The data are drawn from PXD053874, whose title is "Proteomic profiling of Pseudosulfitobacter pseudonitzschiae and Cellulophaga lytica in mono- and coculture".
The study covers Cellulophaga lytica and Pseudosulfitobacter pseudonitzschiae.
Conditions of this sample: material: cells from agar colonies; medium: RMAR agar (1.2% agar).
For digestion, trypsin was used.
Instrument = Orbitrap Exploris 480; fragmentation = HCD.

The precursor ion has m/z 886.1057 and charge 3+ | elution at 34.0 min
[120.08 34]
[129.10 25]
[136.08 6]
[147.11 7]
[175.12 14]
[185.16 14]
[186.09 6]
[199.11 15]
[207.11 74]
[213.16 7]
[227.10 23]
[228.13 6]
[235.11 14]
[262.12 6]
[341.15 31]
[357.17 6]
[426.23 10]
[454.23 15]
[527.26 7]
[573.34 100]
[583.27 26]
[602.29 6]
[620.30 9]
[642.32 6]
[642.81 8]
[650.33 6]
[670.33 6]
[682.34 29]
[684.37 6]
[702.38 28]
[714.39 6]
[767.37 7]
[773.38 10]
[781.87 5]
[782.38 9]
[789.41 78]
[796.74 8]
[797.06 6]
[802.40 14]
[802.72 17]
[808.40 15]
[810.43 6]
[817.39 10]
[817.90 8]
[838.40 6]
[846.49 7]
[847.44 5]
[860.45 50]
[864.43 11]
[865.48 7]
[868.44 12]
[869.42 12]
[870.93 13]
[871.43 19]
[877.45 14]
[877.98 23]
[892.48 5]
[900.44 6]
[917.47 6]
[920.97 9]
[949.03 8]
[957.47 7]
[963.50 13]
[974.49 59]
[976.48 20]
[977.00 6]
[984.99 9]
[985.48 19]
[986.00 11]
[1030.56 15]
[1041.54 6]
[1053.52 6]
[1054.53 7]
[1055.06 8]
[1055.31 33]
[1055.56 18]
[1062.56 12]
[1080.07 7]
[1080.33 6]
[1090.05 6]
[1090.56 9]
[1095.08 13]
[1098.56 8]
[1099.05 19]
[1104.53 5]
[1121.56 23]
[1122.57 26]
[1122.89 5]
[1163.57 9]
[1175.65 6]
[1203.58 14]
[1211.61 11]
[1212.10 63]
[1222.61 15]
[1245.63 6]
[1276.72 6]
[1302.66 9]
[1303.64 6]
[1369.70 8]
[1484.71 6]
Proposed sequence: SFPENIEVKQDFTFNASEPSTLR 99%
Modified residues: none
Theoretical neutral mass: 2655.2817 Da
Bonds covered: 16 of 22
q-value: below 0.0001
Precursor neutral mass: 2655.295 Da
Marked peaks: imm(F) = 120.08 | y(1) = 175.12 | internal NA = 186.09 | internal PE-CO = 199.11 | a(2) = 207.11 | internal PE = 227.10 | internal NI = 228.13 | b(2) = 235.11 | internal FN = 262.12 | internal PEN = 341.15 | internal PENI = 454.23 | y(5) = 573.34 | internal PENIE = 583.27 | b(6)-H2O = 670.33 | internal PENIEV = 682.34 | y(6)-H2O = 684.37 | y(6) = 702.38 | y(7) = 789.41 | b(7) = 817.39 | y(8) = 860.45 | y(15)^2 = 870.93 | y(15)^2+i = 871.43 | y(9)-NH3 = 957.47 | y(9) = 974.49 | y(17)-NH3^2 = 976.48 | y(17)^2 = 984.99 | y(17)^2+i = 985.48 | y(18)^2 = 1041.54 | y(19)-NH3^2 = 1090.05 | y(19)-NH3^2+i = 1090.56 | y(19)^2 = 1098.56 | y(10)-NH3 = 1104.53 | y(10) = 1121.56 | y(10)+i = 1122.57 | y(21)^2 = 1211.61 | y(11) = 1222.61 | y(12) = 1369.70 | y(13) = 1484.71